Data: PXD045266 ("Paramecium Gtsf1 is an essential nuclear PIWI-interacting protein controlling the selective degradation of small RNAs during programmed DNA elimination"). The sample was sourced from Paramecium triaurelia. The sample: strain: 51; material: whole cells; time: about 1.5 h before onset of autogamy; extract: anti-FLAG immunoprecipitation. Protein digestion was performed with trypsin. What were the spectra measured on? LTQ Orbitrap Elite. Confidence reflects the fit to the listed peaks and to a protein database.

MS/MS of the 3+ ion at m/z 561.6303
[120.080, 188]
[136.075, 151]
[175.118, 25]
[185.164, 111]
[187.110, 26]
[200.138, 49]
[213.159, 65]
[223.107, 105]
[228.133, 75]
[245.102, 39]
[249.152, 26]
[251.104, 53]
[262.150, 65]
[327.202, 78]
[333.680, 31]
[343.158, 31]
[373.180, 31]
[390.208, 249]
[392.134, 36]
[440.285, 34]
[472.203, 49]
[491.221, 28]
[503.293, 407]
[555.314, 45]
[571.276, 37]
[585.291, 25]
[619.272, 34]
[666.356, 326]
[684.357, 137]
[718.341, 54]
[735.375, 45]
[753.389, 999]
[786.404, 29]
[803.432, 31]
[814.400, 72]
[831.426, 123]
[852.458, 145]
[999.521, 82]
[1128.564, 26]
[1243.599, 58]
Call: VLNLDEFVSYLQSR - confident, 99%
Precursor error: +0.9 ppm | Matched intensity: 92% | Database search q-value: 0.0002 | Order not fixed by the main ion series: V1-L2
Assignments:
m/z 120.080: imm F
m/z 136.075: imm Y
m/z 175.118: y1
m/z 185.164: a2
m/z 200.138: internal LN-CO
m/z 213.159: b2
m/z 223.107: internal SY-CO
m/z 228.133: internal LN
m/z 251.104: internal SY
m/z 262.150: y2
m/z 327.202: b3
m/z 333.680: y5^2
m/z 343.158: internal NLD
m/z 373.180: y3-NH3
m/z 390.208: y3
m/z 440.285: b4
m/z 472.203: internal NLDE
m/z 503.293: y4
m/z 555.314: b5
m/z 666.356: y5
m/z 684.357: b6
m/z 735.375: y6-H2O
m/z 753.389: y6
m/z 803.432: a7
m/z 814.400: b7-NH3
m/z 831.426: b7
m/z 852.458: y7
m/z 999.521: y8
m/z 1128.564: y9
m/z 1243.599: y10